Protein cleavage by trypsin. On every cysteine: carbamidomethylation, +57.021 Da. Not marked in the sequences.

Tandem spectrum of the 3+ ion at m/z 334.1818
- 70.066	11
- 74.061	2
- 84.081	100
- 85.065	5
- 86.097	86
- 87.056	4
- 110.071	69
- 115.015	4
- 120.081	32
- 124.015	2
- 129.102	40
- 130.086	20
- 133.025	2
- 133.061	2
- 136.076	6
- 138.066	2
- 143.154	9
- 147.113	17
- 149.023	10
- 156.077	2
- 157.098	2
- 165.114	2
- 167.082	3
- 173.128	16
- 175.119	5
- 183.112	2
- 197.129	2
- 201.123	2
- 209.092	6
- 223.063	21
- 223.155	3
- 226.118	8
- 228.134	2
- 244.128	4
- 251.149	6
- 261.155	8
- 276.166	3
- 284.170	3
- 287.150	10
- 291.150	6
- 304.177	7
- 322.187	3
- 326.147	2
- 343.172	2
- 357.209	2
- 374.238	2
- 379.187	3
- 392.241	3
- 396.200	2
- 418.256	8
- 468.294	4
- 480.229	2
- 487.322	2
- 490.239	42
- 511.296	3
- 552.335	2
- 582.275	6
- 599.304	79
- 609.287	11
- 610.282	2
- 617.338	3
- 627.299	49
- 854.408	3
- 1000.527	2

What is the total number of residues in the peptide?
Residues: 8.

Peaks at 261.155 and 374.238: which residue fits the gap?
It works out to 113.083, which fits leucine or isoleucine (L/I) (residue mass 113.084).

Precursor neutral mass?
That works out to 999.524 Da: (m/z − 1.00728) × 3.

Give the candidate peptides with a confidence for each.
  FRADHLNK	99%

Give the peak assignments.
84.08	Imm-K-NH3
86.10	Imm-L/I
599.30	a(5)
110.07	Imm-H
627.30	b(5)
490.24	b(4)
129.10	y(1)-H2O
120.08	Imm-F
130.09	y(1)-NH3
147.11	y(1)
609.29	b(5)-H2O
287.15	b(2)-NH3
261.16	y(2)
304.18	b(2)
251.15	internal-HL
244.13	y(2)-NH3
87.06	Imm-N
223.16	internal-HL-CO
511.30	y(4)
357.21	b(3)-H2O
374.24	y(3)
74.06	y(1)^2
1000.53	precursor
480.23	internal-RADH
610.28	b(5)-NH3
343.17	internal-RAD
228.13	internal-LN

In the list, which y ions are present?
y1, y2, y3 and y4.

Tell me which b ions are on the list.
b2, b4 and b5.

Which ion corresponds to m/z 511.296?
At m/z 511.296 the ion is y(4), which denotes the last 4 residues (HLNK), charge 1+.